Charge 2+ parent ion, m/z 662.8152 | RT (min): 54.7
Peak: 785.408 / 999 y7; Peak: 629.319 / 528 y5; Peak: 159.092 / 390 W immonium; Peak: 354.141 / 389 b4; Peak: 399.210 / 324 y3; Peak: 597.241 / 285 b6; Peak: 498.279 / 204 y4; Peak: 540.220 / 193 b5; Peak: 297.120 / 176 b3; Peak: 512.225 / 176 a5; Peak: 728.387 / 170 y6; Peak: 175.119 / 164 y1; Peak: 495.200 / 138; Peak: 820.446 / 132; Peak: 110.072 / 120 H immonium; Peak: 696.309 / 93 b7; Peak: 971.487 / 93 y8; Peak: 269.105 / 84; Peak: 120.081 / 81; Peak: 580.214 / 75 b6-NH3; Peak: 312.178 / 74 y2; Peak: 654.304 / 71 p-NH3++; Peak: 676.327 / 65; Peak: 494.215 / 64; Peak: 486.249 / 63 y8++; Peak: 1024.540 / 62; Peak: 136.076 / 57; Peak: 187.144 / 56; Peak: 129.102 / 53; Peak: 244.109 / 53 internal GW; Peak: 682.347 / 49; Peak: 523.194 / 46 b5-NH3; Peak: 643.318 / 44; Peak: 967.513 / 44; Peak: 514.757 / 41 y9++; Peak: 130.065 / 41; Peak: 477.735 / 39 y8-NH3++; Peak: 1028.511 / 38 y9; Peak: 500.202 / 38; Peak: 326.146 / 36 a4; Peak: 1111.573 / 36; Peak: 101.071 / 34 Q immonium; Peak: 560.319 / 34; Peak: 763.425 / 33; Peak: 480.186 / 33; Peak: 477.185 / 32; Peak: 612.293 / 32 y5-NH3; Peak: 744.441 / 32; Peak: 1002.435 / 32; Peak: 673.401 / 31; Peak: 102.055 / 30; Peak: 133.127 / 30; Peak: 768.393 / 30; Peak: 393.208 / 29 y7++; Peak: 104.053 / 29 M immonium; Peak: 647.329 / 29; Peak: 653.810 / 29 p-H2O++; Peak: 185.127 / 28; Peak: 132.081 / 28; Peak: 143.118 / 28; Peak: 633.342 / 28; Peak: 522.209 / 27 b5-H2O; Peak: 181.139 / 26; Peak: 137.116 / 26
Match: [Gln->pyro-Glu]-QANGWGVMVSHR
Match confidence: 0.99
Modifications: cyclisation to pyroglutamate on the N-terminus; Chemical formula: C57H85N19O16S; Calculated mass: 1323.6142 Da; Explained intensity: 76%; Bonds covered: 9 of 11; From protein: Alpha-enolase (ENO1, P06733); Residues: 361-372; Observed mass: 1323.616 Da; Order not fixed by the main ion series: Q1-N3

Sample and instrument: The material is from Homo sapiens. Recorded for this sample: extract: whole proteome; method: triplex SILAC (light/medium/heavy), basic reversed-phase fractionation, Q Exactive; silac mix: light DMSO, medium lenalidomide 1 uM, heavy lenalidomide 10 uM; fraction: 07. The peptide ions were fragmented by HCD.